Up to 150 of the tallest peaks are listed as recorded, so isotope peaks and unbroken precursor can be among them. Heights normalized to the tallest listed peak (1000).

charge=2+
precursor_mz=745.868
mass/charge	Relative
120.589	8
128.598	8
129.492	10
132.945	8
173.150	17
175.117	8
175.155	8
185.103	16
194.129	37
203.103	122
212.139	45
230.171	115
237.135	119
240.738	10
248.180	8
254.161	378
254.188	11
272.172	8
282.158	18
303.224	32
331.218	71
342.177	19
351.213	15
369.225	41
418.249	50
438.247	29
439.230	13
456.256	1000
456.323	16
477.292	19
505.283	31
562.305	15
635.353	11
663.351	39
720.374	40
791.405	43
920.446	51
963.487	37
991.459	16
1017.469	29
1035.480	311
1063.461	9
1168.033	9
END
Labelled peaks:
mz,ion
203.10,y2 +PS
456.26,y4 +PR
331.22,b1 +(tmt)-T
418.25,b2 +S
505.28,b3 +S
562.31,b4 +G
663.35,b5 +T
720.37,b6 +G
791.41,b7 +A
920.45,b8 +E
1035.48,b9 +D
342.18,y3-17
438.25,y4-18
439.23,y4-17
1017.47,b9-18
303.22,a1
477.29,a3
635.35,a5
254.16,internal-PR
351.21,internal-PRP
230.17,cleaved tag
Top hit: (tmt)-TSSGTGAEDPRPS
Confidence: near certain
Alternatives: n/a
Elemental formula: C57[13C]4H100N17[15N]O25
Theoretical neutral mass: 1489.7212 Da
Matched intensity: 84%
Cleavages seen: 10 of 12
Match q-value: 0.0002
Protein match: Insulin receptor (INSR, P06213)
Location: 746-758
Cleavage: one end was not made by the enzyme
Order not fixed by the main ion series: P10-R11, P12-S13

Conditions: The sample under study is from Homo sapiens. Conditions of this sample: material: lysate mix of HEK293, K-562, HepG2 cells and placenta; method: kinobeads pull-down, TMT labelled. Digested with trypsin.